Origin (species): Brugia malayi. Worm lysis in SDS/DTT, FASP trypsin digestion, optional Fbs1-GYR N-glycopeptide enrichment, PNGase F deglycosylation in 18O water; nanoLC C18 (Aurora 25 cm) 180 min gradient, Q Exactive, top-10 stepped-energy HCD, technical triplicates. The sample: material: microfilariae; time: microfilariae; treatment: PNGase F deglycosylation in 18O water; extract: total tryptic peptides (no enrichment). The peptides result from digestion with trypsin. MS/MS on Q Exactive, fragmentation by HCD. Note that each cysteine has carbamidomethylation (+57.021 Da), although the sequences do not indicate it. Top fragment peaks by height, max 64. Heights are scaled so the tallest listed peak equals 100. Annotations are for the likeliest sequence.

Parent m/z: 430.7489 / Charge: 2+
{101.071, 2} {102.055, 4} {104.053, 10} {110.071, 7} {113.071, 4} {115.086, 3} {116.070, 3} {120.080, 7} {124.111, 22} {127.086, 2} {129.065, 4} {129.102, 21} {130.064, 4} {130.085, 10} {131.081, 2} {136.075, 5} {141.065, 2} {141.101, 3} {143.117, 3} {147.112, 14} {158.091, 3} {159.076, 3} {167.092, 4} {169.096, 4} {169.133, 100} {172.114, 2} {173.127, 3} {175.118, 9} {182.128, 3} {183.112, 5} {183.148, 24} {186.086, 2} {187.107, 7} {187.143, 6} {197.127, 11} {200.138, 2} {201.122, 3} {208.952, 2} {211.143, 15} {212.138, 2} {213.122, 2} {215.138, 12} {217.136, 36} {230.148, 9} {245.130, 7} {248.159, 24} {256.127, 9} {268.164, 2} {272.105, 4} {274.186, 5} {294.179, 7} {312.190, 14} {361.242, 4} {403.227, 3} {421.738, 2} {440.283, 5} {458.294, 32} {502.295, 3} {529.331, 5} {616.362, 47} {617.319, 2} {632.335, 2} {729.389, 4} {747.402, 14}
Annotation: y1 at 147.112; y2 at 248.159; y3 at 361.242; y4 at 458.294; y5 at 529.331; y6 at 616.362; y7 at 747.402; b2 at 245.130; y1-H2O at 129.102; y1-NH3 at 130.085; y2-H2O at 230.148; y4-H2O at 440.283; y7-H2O at 729.389; a2 at 217.136; precursor-H2O++ at 421.738; SAP internal at 256.127; PLT-H2O internal at 294.179; PLT internal at 312.190; immonium M at 104.053
Best match: LMSAPLTK (99%)
Modified residues: none
Mass error: -0.6 ppm
Explained intensity: 46%
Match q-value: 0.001
Species: Brugia malayi
Observed mass: 859.483 Da
Residues whose order the peaks leave open: none